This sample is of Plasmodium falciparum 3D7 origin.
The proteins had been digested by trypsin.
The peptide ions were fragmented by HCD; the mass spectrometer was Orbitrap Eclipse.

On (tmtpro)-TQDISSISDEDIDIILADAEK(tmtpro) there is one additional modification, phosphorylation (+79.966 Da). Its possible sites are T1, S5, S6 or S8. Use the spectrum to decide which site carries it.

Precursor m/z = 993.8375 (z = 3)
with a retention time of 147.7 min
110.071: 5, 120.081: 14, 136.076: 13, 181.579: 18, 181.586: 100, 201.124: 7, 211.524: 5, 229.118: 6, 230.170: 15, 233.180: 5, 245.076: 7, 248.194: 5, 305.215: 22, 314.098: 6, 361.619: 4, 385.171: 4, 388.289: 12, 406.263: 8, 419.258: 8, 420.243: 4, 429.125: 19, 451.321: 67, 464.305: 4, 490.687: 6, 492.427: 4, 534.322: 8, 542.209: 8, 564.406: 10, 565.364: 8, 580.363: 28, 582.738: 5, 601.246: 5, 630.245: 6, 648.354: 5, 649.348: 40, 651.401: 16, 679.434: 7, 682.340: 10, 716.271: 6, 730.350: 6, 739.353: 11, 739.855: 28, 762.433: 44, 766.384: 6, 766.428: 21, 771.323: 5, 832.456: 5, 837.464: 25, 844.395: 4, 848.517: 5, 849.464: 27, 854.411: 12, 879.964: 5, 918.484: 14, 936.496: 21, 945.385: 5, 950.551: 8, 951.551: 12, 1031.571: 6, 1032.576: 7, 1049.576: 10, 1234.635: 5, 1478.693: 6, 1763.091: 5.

S8 fits b6 at 936.496 and b7 at 1049.576; the alternative, S6, fails to. Localization to S8 is in line with b5 at 849.464, b6 at 936.496 and b7 at 1049.576; localization to S5 is not. Ion(s) b3 at 649.348, b4 at 762.433 and b5 at 849.464: match for S8, no match for T1. S8 carries the modification: (tmtpro)-TQDISSIS(ph)DEDIDIILADAEK(tmtpro).

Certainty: near certain
Peak labels:
| m/z | ion |
|---|---|
| 201.12 | internal-IS |
| 229.12 | internal-DI |
| 245.08 | internal-DE |
| 305.22 | intact tag |
| 406.26 | b1 |
| 451.32 | y1 |
| 534.32 | b2 |
| 580.36 | y2 |
| 649.35 | b3 |
| 651.40 | y3 |
| 762.43 | b4 |
| 766.43 | y4 |
| 837.46 | y5 |
| 849.46 | b5 |
| 918.48 | b6-H2O |
| 936.50 | b6 |
| 950.55 | y6 |
| 1031.57 | b7-H2O |
| 1049.58 | b7 |